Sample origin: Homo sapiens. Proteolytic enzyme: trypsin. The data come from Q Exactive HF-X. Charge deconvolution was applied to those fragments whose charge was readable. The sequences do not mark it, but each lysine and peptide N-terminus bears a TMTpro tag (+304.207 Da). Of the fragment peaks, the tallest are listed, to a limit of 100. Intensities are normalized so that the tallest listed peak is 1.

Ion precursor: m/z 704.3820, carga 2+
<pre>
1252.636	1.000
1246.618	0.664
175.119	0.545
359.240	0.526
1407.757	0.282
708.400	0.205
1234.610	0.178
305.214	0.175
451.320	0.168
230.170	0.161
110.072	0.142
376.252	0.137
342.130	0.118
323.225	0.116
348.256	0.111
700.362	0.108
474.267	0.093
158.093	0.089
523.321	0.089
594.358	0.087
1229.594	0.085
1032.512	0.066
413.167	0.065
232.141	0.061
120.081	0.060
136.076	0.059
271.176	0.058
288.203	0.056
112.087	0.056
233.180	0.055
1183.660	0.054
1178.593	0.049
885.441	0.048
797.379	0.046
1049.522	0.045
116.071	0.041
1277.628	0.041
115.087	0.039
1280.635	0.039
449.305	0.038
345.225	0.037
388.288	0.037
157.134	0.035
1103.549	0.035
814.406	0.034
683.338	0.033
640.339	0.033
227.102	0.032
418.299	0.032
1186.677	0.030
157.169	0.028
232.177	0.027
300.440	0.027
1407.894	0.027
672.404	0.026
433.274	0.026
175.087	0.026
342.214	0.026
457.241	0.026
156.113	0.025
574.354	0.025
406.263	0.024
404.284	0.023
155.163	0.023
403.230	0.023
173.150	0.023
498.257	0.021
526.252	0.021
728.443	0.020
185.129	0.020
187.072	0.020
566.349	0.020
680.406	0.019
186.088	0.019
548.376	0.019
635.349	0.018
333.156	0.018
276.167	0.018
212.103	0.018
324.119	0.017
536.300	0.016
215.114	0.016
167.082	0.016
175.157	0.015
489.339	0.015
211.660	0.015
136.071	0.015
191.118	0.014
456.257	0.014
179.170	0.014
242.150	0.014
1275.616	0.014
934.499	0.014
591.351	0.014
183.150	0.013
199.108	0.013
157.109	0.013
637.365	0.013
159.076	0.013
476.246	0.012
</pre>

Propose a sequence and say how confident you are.
1. AFANPEDALR (0.99)

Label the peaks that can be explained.
112.087 = imm(R-NH3); 120.081 = imm(F); 157.109 = y1-H2O; 158.093 = y1-NH3; 175.119 = y1; 271.176 = y2-NH3; 288.203 = y2; 305.214 = intact tag; 324.119 = int(PED-H2O); 333.156 = int(FAN); 342.130 = int(PED); 342.214 = y3-NH3; 348.256 = a1; 359.240 = y3; 376.252 = b1; 413.167 = int(PEDA); 456.257 = y4-H2O; 457.241 = y4-NH3; 474.267 = y4; 523.321 = b2; 526.252 = int(PEDAL); 594.358 = b3; 680.406 = a4; 683.338 = y6-NH3; 700.362 = y6; 708.400 = b4; 797.379 = y7-NH3; 814.406 = y7; 885.441 = y8; 934.499 = b6; 1032.512 = y9; 1049.522 = b7; 1407.757 = precursor